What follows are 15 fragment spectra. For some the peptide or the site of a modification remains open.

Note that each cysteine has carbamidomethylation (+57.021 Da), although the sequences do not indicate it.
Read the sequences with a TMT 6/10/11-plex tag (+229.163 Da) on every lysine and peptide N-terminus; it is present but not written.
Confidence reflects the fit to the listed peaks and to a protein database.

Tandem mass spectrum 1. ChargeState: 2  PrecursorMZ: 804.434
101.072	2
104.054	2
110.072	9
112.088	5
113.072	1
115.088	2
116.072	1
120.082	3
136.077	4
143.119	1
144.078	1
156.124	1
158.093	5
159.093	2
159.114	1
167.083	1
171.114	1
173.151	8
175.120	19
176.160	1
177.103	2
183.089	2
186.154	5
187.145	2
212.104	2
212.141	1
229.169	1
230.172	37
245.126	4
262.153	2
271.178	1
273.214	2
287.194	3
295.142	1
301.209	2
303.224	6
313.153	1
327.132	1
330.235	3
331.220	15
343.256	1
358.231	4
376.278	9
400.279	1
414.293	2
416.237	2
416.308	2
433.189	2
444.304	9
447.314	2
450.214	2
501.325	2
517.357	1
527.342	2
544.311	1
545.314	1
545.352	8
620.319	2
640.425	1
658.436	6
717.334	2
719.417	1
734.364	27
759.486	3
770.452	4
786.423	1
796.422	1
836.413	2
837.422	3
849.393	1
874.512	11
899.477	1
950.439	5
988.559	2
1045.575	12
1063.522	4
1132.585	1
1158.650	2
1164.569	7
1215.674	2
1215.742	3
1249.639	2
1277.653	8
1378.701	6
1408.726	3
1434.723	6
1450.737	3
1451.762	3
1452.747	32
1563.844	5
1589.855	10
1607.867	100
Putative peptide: TLTITDNGIGMSR (confidence 0.99)
Modified residues: only the fixed ones
Intensity explained: 63%
Residues the ladder does not order: none
Interpreted peaks:
104.054  imm(M)
112.088  imm(R-NH3)
158.093  y(1)-NH3
175.120  y(1)
230.172  whole tag
245.126  y(2)-NH3
262.153  y(2)
303.224  a(1)
331.220  b(1)
416.308  a(2)
433.189  y(4)-NH3
444.304  b(2)
450.214  y(4)
517.357  a(3)
527.342  b(3)-H2O
545.352  b(3)
620.319  y(6)
640.425  b(4)-H2O
658.436  b(4)
717.334  y(7)-NH3
734.364  y(7)
759.486  b(5)
849.393  y(8)
874.512  b(6)
950.439  y(9)
988.559  b(7)
1045.575  b(8)
1063.522  y(10)
1158.650  b(9)
1164.569  y(11)
1215.674  b(10)
1277.653  y(12)
1607.867  prec

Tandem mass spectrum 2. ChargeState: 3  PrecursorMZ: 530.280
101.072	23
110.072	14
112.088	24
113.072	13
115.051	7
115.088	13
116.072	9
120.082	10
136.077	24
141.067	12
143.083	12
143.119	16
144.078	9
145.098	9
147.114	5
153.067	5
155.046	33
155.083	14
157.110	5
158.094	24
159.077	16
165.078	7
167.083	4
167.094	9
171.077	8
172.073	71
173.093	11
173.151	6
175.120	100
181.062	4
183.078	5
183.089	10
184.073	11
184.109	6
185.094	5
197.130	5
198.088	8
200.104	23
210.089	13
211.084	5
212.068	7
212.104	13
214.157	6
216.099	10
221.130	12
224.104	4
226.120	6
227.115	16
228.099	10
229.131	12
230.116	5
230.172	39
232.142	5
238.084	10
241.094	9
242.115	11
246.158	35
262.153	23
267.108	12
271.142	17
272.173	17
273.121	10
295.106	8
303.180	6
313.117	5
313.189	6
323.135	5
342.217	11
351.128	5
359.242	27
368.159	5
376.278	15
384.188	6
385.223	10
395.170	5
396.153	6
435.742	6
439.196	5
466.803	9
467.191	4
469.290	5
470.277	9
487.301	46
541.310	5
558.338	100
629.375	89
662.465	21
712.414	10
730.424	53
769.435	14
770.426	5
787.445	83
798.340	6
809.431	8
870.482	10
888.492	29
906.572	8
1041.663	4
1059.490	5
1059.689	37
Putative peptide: unknown

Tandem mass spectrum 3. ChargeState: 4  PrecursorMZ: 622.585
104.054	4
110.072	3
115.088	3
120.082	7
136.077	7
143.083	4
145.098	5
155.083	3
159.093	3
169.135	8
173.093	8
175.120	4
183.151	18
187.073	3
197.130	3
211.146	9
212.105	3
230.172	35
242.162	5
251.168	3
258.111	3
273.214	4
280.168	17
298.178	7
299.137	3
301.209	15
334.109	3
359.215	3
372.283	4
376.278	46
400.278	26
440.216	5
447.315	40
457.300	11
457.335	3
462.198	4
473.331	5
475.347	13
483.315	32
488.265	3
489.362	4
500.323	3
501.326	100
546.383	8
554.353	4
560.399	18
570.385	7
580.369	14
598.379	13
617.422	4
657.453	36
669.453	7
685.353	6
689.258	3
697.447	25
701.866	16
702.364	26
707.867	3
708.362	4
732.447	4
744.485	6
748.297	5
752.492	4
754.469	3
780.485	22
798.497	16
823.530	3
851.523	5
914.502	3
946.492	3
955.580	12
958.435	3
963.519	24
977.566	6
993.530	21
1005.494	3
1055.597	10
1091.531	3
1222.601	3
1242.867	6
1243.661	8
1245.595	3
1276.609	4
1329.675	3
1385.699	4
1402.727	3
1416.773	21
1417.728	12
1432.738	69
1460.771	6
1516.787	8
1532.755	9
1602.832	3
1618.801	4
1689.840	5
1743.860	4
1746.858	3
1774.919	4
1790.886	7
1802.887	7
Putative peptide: no confident match

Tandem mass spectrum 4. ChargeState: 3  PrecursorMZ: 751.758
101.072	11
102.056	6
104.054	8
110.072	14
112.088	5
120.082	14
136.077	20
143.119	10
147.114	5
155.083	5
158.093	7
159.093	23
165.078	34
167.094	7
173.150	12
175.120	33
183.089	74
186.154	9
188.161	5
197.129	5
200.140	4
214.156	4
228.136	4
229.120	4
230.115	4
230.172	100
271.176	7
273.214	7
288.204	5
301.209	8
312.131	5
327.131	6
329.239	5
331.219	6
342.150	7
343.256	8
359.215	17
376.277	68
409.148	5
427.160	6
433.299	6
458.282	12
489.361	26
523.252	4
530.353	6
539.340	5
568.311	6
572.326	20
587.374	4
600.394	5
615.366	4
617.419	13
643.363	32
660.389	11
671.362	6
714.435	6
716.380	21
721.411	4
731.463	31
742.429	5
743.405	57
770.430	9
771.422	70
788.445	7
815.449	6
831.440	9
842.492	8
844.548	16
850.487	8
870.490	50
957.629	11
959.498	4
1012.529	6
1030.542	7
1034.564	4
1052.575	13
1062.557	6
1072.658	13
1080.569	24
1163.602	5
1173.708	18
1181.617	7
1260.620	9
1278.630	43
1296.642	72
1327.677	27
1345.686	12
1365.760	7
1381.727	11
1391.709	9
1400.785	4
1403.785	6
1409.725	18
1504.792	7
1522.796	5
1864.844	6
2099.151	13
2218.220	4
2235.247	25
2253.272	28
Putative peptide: unknown

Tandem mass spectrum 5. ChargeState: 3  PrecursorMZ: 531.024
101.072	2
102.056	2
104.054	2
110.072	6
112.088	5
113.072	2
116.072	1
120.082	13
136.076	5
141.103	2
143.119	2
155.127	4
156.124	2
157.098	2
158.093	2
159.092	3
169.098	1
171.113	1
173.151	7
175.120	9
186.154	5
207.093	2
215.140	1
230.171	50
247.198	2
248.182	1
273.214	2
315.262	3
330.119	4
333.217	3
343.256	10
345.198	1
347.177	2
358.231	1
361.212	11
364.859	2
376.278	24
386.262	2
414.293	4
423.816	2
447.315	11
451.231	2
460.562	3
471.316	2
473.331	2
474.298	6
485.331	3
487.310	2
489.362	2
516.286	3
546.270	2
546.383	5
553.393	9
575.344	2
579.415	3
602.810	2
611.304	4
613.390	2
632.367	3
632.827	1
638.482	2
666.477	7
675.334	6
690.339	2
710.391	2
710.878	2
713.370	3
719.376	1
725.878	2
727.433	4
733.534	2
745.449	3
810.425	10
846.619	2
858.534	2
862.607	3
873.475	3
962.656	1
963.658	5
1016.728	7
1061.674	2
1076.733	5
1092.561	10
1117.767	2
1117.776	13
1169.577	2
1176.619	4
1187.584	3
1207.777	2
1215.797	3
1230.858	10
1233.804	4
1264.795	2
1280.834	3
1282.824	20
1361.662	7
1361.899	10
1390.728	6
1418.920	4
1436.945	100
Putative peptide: MITGLLKK (confidence 0.90)
Modified residues: only the fixed ones
Intensity explained: 25%
Residues the ladder does not order: none
Interpreted peaks:
104.054  imm(M)
230.171  whole tag
333.217  a(1)
361.212  b(1)
376.278  y(1)
423.816  y(3)(2+)
474.298  b(2)
575.344  b(3)
632.367  b(4)
727.433  b(5)-H2O
733.534  y(2)
745.449  b(5)
846.619  y(3)
858.534  b(6)
1016.728  y(5)
1117.767  y(6)
1215.797  b(7)
1230.858  y(7)

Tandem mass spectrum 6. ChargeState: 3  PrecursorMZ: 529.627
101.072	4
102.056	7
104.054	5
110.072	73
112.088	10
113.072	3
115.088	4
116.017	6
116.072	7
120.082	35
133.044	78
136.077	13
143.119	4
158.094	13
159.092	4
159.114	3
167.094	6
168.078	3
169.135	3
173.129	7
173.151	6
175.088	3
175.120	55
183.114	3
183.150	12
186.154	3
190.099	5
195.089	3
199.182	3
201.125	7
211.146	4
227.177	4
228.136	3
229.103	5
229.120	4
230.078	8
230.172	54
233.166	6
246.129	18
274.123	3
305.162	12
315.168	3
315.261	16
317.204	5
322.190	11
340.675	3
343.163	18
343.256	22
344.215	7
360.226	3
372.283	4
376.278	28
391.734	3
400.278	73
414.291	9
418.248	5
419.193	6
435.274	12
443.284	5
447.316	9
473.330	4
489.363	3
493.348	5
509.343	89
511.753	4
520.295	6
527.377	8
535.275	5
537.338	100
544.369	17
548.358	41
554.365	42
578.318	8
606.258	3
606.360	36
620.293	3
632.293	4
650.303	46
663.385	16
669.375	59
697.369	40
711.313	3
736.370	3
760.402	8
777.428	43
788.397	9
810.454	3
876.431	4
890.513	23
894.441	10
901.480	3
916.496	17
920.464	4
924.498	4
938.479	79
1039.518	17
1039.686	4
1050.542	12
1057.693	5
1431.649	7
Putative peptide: IGHCLNDLLFR (confidence 0.99)
Modified residues: only the fixed ones
Intensity explained: 65%
Residues the ladder does not order: none
Interpreted peaks:
110.072  imm(H)
112.088  imm(R-NH3)
120.082  imm(F)
133.044  imm(C(cam))
158.094  y(1)-NH3
167.094  internal GH-CO
175.120  y(1)
195.089  internal GH
199.182  internal LL-CO
201.125  internal DL-CO
227.177  internal LL
228.136  internal LN
229.120  internal DL
230.078  internal ND
230.172  whole tag
246.129  internal CL-CO
274.123  internal CL
305.162  y(2)-NH3
315.261  a(1)
322.190  y(2)
343.163  internal LND
343.256  b(1)
372.283  a(2)
400.278  b(2)
418.248  y(3)-NH3
435.274  y(3)
509.343  a(3)
511.753  b(7)-NH3(2+)
537.338  b(3)
548.358  y(4)
663.385  y(5)
669.375  a(4)
697.369  b(4)
760.402  y(6)-NH3
777.428  y(6)
810.454  b(5)
890.513  y(7)
924.498  b(6)
1039.518  b(7)
1050.542  y(8)

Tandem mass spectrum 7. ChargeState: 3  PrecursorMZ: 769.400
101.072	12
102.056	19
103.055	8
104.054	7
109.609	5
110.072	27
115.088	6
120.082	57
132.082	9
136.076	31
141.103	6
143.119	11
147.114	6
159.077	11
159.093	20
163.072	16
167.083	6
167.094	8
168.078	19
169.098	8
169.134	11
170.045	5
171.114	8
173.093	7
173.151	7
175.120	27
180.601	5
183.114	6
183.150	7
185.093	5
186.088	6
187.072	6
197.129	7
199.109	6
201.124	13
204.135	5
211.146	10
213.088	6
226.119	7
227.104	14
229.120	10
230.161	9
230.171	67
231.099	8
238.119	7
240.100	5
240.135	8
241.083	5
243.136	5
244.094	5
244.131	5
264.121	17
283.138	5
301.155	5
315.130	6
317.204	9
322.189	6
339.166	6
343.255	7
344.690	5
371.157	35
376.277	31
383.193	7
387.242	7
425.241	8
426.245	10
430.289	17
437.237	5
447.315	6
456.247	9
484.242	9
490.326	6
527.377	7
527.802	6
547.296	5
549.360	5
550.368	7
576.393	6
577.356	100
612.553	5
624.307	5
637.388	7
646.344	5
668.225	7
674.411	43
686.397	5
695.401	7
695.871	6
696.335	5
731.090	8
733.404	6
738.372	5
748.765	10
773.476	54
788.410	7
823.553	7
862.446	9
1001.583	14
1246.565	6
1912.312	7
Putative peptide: unassigned

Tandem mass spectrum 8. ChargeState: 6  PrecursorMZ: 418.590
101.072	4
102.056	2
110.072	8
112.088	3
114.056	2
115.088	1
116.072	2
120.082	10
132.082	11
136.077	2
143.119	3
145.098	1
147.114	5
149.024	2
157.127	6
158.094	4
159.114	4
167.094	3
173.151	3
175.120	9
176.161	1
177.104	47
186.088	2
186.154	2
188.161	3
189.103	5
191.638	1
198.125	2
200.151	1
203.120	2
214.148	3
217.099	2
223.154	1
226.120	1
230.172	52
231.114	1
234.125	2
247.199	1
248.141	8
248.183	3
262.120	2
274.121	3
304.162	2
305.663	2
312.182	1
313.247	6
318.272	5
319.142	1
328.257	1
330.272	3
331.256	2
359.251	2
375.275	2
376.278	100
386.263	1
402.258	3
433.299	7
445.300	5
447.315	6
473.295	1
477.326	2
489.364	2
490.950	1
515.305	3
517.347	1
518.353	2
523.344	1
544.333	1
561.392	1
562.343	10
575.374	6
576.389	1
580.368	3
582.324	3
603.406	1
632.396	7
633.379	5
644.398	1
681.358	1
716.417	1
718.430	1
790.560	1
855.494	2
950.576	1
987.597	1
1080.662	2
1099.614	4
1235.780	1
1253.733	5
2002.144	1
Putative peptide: unassigned

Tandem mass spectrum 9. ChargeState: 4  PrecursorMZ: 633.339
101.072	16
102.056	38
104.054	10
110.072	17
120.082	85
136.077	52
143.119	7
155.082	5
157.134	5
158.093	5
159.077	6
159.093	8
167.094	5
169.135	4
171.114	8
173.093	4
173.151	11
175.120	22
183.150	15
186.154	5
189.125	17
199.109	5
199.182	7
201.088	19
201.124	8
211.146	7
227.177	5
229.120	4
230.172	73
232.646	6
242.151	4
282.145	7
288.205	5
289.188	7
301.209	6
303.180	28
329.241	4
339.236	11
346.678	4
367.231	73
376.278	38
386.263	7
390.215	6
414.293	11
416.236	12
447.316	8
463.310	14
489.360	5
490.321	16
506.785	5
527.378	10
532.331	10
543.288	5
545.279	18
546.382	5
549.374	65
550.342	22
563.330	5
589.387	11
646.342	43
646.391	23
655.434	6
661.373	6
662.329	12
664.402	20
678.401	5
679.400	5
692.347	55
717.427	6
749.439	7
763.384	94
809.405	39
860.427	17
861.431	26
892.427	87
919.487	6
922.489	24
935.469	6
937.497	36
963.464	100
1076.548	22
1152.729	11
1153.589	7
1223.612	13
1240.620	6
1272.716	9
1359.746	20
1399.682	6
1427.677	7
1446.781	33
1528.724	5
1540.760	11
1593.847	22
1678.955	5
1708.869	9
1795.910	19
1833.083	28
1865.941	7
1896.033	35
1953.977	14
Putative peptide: no confident match

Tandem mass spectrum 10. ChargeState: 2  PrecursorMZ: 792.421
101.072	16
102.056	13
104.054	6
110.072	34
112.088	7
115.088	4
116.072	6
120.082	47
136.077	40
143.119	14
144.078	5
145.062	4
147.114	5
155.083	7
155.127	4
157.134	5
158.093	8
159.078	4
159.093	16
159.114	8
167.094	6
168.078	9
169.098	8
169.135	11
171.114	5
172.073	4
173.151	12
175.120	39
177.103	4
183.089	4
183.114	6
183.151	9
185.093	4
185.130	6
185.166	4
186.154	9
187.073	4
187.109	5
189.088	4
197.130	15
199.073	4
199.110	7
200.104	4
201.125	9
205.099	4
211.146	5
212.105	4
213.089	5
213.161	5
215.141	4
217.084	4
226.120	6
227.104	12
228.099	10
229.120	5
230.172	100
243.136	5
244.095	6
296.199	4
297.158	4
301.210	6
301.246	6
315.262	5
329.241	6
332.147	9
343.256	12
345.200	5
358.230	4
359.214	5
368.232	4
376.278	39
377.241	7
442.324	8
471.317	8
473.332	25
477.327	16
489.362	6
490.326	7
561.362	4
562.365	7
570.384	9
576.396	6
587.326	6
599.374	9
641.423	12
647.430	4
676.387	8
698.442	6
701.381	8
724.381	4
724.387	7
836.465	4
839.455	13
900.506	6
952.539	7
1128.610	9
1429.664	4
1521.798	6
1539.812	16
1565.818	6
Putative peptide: unknown

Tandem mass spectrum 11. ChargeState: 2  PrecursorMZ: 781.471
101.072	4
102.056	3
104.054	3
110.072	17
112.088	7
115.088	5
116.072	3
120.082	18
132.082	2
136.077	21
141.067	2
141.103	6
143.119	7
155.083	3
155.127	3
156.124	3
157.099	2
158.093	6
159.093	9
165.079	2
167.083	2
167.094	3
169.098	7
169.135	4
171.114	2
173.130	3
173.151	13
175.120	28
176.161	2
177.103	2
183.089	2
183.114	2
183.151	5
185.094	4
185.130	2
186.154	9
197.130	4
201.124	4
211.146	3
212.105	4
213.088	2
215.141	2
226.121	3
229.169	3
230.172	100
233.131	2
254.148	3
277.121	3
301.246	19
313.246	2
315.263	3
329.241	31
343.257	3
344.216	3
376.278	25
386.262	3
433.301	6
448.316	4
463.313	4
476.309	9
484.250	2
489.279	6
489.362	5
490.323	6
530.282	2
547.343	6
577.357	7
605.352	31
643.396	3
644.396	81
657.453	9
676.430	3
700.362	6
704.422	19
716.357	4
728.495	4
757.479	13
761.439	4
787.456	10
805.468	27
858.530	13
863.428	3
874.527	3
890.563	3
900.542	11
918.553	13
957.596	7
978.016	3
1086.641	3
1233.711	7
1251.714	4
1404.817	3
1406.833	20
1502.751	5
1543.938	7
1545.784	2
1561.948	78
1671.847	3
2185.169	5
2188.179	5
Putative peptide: VFEVTLPGGGK (confidence 0.99)
Modified residues: only the fixed ones
Intensity explained: 65%
Residues the ladder does not order: none
Interpreted peaks:
102.056  imm(E)
120.082  imm(F)
155.083  internal PG
173.130  internal VT-CO
183.114  internal VT-H2O
183.151  internal LP-CO
197.130  internal TL-H2O
201.124  internal VT
211.146  internal LP
212.105  internal PGG
215.141  internal TL
230.172  whole tag
277.121  internal FE
301.246  a(1)
329.241  b(1)
376.278  y(1)
433.301  y(2)
448.316  a(2)
476.309  b(2)
490.323  y(3)
547.343  y(4)
577.357  a(3)
605.352  b(3)
644.396  y(5)
676.430  a(4)
704.422  b(4)
757.479  y(6)
787.456  b(5)-H2O
805.468  b(5)
858.530  y(7)
890.563  a(6)
900.542  b(6)-H2O
918.553  b(6)
957.596  y(8)
1086.641  y(9)
1233.711  y(10)
1561.948  prec

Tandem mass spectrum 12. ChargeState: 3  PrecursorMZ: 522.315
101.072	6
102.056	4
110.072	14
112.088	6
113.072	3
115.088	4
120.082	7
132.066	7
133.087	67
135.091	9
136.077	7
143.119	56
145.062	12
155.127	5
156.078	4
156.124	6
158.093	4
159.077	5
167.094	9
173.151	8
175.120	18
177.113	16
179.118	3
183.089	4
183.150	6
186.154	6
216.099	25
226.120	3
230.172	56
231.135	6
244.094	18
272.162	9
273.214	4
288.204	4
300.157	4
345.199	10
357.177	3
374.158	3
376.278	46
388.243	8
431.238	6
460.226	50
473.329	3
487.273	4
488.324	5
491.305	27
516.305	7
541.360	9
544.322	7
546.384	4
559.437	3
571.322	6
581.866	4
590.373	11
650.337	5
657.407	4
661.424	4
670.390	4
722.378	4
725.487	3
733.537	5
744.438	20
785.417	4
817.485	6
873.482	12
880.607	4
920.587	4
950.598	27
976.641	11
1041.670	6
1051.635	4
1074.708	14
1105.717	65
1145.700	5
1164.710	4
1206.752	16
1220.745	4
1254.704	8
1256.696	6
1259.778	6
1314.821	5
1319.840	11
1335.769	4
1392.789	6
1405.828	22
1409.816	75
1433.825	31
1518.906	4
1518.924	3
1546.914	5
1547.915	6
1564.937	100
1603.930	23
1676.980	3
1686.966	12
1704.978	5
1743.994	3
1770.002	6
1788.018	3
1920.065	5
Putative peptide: DDPQFKK (confidence 0.60)
Interpreted peaks:
101.072  imm(Q)
120.082  imm(F)
230.172  whole tag
345.199  b(1)
376.278  y(1)
460.226  b(2)
733.537  y(2)
880.607  y(3)
1105.717  y(5)
1220.745  y(6)
1564.937  prec

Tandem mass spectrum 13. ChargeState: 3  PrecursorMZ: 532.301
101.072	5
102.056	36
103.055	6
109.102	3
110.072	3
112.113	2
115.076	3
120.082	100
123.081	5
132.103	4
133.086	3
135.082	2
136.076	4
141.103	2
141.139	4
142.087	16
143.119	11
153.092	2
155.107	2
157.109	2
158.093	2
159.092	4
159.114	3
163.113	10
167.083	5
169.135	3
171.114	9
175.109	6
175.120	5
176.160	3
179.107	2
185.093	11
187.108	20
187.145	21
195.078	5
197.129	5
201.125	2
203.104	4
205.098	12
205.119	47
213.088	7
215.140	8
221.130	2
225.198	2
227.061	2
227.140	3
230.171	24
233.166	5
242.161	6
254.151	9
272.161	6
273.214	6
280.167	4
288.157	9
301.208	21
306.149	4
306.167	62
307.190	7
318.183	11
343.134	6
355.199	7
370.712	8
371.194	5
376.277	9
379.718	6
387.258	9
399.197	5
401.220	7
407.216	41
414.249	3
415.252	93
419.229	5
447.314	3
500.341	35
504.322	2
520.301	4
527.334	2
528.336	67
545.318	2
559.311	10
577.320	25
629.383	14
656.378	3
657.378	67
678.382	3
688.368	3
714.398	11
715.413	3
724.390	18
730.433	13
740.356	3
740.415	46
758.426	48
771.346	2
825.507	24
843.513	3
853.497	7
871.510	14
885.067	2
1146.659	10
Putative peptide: unidentified

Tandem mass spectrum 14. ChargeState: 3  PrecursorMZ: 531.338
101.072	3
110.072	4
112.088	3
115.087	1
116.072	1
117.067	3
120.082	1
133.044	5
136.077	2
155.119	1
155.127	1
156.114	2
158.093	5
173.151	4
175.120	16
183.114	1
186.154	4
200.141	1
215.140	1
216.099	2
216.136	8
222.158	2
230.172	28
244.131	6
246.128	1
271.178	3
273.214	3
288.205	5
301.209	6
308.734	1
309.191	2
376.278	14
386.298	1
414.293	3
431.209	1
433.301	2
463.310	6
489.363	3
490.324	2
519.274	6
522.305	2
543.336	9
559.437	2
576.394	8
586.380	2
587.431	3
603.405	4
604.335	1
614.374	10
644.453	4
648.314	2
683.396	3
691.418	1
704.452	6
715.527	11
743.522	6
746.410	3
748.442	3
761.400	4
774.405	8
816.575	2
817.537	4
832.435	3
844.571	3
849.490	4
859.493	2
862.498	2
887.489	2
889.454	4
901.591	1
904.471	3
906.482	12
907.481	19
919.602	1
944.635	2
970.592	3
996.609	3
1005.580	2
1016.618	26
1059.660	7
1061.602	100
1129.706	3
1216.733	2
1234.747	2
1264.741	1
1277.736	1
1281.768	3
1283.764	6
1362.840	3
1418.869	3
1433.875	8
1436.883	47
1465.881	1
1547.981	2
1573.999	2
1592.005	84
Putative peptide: KGVTGDLSK (confidence 0.99)
Modified residues: only the fixed ones
Intensity explained: 34%
Residues the ladder does not order: none
Interpreted peaks:
230.172  whole tag
376.278  y(1)
463.310  y(2)
559.437  a(1)
576.394  y(3)
587.431  b(1)
644.453  b(2)
691.418  y(4)
715.527  a(3)
743.522  b(3)
748.442  y(5)
816.575  a(4)
844.571  b(4)
849.490  y(6)
901.591  b(5)
1005.580  y(8)
1016.618  b(6)
1129.706  b(7)
1216.733  b(8)
1592.005  prec

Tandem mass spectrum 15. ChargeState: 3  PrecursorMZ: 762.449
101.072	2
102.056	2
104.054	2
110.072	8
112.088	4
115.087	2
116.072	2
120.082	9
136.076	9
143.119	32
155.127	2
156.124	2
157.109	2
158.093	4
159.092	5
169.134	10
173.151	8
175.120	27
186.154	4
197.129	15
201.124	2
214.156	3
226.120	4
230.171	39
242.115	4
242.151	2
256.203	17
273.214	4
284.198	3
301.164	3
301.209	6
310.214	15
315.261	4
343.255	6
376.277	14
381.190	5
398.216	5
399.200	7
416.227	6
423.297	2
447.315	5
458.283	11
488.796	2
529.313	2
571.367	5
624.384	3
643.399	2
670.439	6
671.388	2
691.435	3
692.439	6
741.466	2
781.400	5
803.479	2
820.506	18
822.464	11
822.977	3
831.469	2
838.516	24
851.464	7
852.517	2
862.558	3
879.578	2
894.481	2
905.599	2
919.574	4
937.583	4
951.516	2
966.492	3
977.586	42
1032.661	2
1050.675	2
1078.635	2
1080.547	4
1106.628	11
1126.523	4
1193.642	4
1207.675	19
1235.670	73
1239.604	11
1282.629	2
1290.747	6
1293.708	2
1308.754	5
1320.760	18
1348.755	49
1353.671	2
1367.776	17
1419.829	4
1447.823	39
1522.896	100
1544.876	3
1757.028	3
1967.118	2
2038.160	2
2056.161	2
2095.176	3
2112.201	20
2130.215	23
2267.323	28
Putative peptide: AQHERVVGELYERLK (confidence 0.25)
Interpreted peaks:
101.072  imm(Q)
102.056  imm(E)
110.072  imm(H)
112.088  imm(R-NH3)
136.076  imm(Y)
230.171  whole tag
273.214  a(1)
301.209  b(1)
376.277  y(1)
851.464  b(5)
919.574  y(5)-H2O
937.583  y(5)
1078.635  a(8)
1106.628  b(8)
1207.675  a(9)
1235.670  b(9)
1320.760  a(10)
1348.755  b(10)
1967.118  y(14)-H2O

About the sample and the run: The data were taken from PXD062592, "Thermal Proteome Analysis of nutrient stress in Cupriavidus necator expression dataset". This sample is of Cupriavidus necator H16 origin. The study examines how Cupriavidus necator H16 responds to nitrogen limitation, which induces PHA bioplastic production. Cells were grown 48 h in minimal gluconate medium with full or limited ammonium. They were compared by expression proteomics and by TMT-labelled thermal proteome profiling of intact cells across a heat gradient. Proteolytic enzyme: trypsin. Recorded on Q Exactive. Peaks come from MaxQuant's processed lists, in which most multiply charged fragments are given as 1+.